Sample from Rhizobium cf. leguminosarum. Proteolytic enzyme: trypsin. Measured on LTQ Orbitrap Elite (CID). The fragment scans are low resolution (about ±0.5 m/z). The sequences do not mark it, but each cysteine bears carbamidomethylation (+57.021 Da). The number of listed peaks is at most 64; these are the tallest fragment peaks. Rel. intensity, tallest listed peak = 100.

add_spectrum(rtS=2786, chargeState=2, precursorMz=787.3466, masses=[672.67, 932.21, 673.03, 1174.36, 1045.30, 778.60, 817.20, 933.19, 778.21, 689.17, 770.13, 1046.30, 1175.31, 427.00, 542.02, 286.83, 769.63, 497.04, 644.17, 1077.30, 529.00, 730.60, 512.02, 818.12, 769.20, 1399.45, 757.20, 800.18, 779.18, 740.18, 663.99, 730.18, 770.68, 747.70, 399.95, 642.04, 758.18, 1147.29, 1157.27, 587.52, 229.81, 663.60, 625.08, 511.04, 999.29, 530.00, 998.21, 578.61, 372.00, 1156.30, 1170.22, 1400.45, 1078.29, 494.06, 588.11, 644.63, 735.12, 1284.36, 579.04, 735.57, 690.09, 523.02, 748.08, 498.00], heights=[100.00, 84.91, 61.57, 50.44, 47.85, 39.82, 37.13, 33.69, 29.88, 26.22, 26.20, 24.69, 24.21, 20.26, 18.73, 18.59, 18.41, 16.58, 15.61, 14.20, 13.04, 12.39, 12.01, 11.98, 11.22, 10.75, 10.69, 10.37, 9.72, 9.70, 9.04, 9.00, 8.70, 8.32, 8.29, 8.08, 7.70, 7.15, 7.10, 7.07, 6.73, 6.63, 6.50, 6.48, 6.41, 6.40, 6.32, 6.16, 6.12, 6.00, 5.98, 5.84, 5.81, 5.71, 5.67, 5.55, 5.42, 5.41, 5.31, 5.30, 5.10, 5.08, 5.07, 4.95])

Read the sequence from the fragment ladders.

With m/z 787.3466 and charge 2+, the precursor has a neutral mass of 1572.679 Da.

Starting from water plus a proton (19.018), the y series reads from the C-terminus:
y? 427.00: +407.98 = unidentified residues
y? 542.02: +115.02 = D
y? 689.17: +147.15 = F
y? 817.20: +128.03 = K/Q
y? 932.21: +115.01 = D
y? 1045.30: +113.09 = L/I
y? 1174.36: +129.06 = E
Remainder from the last y ion to MH+: 399.33 = unidentified residues

For the b series, read from the N-terminus and start from a proton (1.007):
b2 229.81: +228.80 = possibly D + N, or K/Q + T (order not shown)
b3 286.83: +57.02 = G
b4 399.95: +113.12 = L/I
b5 529.00: +129.05 = E
b6 642.04: +113.04 = L/I
b7 757.20: +115.16 = D
b? 1147.29: +390.09 = unidentified residues
b? 1284.36: +137.07 = H
b? 1399.45: +115.09 = D
How far from the last b ion to MH+ minus water? 156.23 = R

Partial sequence: [gap 228.80]GLELD(K/Q)FDHDR. Any L could be I.

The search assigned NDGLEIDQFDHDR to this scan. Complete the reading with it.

ND weighs 229.070, for the gap of 228.80.
Whole peptide: calculated 1572.680 Da, measured 1572.679.

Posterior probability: 0.99
Fragment ions:
427.00	y3
542.02	y4
689.17	y5
817.20	y6
932.21	y7
1045.30	y8
523.02	y8 2+
1174.36	y9
587.52	y9 2+
644.17	y10 2+
672.67	y11 2+
730.18	y12 2+
229.81	b2
286.83	b3
399.95	b4
529.00	b5
642.04	b6
757.20	b7
1147.29	b10
1284.36	b11
1399.45	b12
800.18	y6-NH3
1156.30	y9-H2O
1157.27	y9-NH3
578.61	y9-H2O 2+
663.60	y11-H2O 2+
511.04	b5-H2O
512.02	b5-NH3
625.08	b6-NH3
740.18	b7-NH3
372.00	a4
778.60	prec-H2O 2+
690.09	y5 iso1
818.12	y6 iso1
933.19	y7 iso1
1046.30	y8 iso1
1175.31	y9 iso1
1400.45	b12 iso1